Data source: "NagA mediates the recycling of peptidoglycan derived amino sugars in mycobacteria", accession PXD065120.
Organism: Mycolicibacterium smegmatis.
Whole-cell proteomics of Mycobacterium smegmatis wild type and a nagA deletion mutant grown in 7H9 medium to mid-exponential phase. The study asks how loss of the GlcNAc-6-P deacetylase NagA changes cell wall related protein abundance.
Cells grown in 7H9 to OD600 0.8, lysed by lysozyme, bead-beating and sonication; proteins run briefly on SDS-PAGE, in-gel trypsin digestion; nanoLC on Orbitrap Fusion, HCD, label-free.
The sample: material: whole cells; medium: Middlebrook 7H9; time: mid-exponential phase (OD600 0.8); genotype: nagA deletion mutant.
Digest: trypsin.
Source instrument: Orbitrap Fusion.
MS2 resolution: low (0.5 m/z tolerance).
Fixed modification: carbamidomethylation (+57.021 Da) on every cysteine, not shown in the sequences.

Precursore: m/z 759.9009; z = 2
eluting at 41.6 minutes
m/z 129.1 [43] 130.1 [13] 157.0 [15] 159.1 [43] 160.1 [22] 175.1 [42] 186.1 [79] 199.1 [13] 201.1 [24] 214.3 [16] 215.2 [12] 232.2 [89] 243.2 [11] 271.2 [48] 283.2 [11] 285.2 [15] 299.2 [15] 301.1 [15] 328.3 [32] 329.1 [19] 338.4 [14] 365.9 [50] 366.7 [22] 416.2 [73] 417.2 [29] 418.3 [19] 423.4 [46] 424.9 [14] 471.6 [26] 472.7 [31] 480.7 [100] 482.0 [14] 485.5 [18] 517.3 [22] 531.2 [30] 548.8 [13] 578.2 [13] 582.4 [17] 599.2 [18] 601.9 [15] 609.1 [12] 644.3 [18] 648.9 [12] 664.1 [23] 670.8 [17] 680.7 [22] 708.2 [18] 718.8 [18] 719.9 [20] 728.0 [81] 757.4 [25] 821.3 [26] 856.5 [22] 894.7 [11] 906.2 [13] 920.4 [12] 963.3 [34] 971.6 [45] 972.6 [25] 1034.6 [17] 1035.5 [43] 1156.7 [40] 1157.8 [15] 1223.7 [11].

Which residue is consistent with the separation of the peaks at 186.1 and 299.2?
A residue mass of 113.1, that of leucine or isoleucine (L/I), matches the observed gap of 113.1.

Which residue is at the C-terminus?
Arginine, written R.

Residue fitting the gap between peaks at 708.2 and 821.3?
The residue mass of leucine or isoleucine (L/I) is 113.1, which matches the gap of 113.1.

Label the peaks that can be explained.
175.1 y1 +R, 232.2 y2 +G, 708.2 y6, 821.3 y7 +L, 920.4 y8 +V, 1035.5 y9 +D, 129.1 b2 +GA, 186.1 b3 +G, 299.2 b4 +L, 599.2 b7 +GKD, 644.3 b13^2, 157.0 y1-H2O, 578.2 y5-NH3, 271.2 a4, 582.4 y10^2 or b7-NH3

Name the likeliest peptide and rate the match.
GAGLGKDVLLM(ox)TDGR
Match probability: 99%

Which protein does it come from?
Dihydroxy-acid dehydratase (ilvD, I7FCR6), residues 471 to 485.

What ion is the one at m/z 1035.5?
m/z 1035.5: y9, the last 9 residues (DVLLMTDGR), charge 1+.